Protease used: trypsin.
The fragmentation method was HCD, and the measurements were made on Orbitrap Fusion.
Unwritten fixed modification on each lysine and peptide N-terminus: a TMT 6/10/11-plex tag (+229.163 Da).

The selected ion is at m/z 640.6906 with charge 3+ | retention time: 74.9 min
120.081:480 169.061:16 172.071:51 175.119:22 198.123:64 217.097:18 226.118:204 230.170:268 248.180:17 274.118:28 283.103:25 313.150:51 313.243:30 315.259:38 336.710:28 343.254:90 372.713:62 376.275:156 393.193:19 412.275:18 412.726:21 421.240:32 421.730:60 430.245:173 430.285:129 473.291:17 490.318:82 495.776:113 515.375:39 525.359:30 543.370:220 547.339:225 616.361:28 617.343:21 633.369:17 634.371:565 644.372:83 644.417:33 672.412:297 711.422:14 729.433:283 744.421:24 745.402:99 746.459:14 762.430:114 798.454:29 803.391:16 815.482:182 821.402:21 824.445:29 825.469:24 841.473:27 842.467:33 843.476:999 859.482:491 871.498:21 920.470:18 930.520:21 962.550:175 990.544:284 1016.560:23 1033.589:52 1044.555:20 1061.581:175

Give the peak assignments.
376.275	y1
490.318	y2
547.339	y3
634.371	y4
762.430	y5
859.482	y6
430.245	y6++
930.520	y7
343.254	b1
430.285	b2
543.370	b3
672.412	b4
729.433	b5
843.476	b6
990.544	b7
1061.581	b8
473.291	y2-NH3
616.361	y4-H2O
617.343	y4-NH3
744.421	y5-H2O
745.402	y5-NH3
372.713	y5-H2O++
841.473	y6-H2O
421.240	y6-H2O++
421.730	y6-NH3++
412.275	b2-H2O
525.359	b3-H2O
711.422	b5-H2O
825.469	b6-H2O
1044.555	b8-NH3
315.259	a1
515.375	a3
644.417	a4
815.482	a6
962.550	a7
1033.589	a8
172.071	internal GN
198.123	internal PQ-CO
226.118	internal PQ
313.150	internal PQS
120.081	immonium F
230.170	intact tag

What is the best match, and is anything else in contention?
  LSLEGNFAPQSGNK, probability 99%

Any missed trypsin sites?
Missed sites: 0.

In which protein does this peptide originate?
Voltage-dependent anion-selective channel (porin, Q94920), residues 96 to 109.